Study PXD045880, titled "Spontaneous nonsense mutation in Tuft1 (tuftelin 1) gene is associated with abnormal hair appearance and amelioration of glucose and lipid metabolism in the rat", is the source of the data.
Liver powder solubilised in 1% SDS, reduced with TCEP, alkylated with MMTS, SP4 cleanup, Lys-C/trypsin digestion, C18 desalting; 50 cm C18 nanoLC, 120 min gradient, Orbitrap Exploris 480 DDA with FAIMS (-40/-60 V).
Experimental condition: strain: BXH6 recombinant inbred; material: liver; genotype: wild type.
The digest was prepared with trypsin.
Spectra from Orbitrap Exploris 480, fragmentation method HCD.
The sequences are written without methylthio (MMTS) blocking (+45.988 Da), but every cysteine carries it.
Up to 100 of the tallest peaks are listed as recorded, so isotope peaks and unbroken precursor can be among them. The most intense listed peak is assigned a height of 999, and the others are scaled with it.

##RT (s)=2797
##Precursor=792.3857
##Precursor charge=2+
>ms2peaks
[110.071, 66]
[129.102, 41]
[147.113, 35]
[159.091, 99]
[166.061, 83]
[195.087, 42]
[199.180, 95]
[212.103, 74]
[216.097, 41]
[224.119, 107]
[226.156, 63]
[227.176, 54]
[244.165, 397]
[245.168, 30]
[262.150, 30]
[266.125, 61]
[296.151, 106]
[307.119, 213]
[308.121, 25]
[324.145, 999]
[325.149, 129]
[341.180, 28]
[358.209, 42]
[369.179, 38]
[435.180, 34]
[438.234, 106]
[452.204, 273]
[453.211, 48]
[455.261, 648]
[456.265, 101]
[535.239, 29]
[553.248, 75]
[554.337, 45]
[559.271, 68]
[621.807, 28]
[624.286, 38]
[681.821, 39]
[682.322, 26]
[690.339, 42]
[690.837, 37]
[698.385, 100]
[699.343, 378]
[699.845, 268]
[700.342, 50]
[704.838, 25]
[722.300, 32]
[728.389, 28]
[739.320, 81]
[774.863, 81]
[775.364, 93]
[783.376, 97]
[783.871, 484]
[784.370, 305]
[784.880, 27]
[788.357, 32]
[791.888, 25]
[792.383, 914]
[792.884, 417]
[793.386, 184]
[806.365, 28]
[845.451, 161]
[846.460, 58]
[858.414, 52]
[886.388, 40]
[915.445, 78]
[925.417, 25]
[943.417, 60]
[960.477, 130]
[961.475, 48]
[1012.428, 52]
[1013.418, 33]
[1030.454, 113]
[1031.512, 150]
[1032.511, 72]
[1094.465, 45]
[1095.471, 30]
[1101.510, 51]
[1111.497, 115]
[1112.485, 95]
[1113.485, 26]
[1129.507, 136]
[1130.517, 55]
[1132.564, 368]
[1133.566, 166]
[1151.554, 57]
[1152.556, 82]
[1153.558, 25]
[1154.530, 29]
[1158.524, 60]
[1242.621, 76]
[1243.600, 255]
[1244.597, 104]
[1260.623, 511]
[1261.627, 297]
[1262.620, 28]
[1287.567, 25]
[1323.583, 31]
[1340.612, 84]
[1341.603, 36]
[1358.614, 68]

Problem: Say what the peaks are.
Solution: 147.113 y1 +K, 244.165 y2 +P, 358.209 y3 +N, 455.261 y4 +P, 554.337 y5 +V, 698.385 y7 +GS, 845.451 y8 +F, 960.477 y9 +D, 1031.512 y10 +A, 1132.564 y11 +T, 1260.623 y12 +Q, 699.343 y13²⁺ +H, 324.145 b2 +WH, 452.204 b3 +Q, 553.248 b4 +T, 624.286 b5 +A, 739.320 b6 +D, 886.388 b7 +F, 943.417 b8 +G, 1030.454 b9 +S, 1129.507 b10 +V, 1340.612 b12 +PN, 129.102 y1-H2O, 226.156 y2-H2O, 341.180 y3-NH3, 438.234 y4-NH3, 1242.621 y12-H2O, 1243.600 y12-NH3, 621.807 y12-H2O²⁺, 690.339 y13-H2O²⁺, 435.180 b3-NH3, 535.239 b4-H2O, 722.300 b6-NH3, 1012.428 b9-H2O, 1013.418 b9-NH3, 1111.497 b10-H2O, 1112.485 b10-NH3, 1323.583 b12-NH3, 296.151 a2, 1101.510 a10, 783.376 prec-H2O²⁺, 783.871 prec-NH3²⁺, 792.383 prec²⁺, 212.103 int PN, 266.125 int HQ, 110.071 H immonium, 159.091 W immonium, 245.168 y2 13C, 325.149 b2 13C, 453.211 b3 13C, 456.265 y4 13C, 690.837 y13-H2O²⁺ 13C, 699.845 y13²⁺ 13C, 700.342 y13²⁺ 13C2, 784.370 prec-NH3²⁺ 13C, 792.884 prec²⁺ 13C, 793.386 prec²⁺ 13C2, 846.460 y8 13C, 961.475 y9 13C, 1032.511 y10 13C, 1113.485 b10-NH3 13C, 1130.517 b10 13C, 1133.566 y11 13C, 1244.597 y12-NH3 13C, 1261.627 y12 13C, 1262.620 y12 13C2

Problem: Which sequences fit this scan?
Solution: WHQTADFGSVPNPK (confidence 0.99)

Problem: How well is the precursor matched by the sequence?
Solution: Calculated m/z 792.3837 implies an error of +2.5 ppm.

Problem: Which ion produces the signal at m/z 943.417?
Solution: The peak at m/z 943.417 comes from b8, that is, the first 8 residues (WHQTADFG), charge 1+.

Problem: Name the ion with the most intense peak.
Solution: The ion b2 gives the peak at m/z 324.145; it corresponds to the first 2 residues (WH), charge 1+.

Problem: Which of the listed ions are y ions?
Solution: y1, y2, y3, y4, y5, y7, y8, y9, y10, y11, y12 and y13.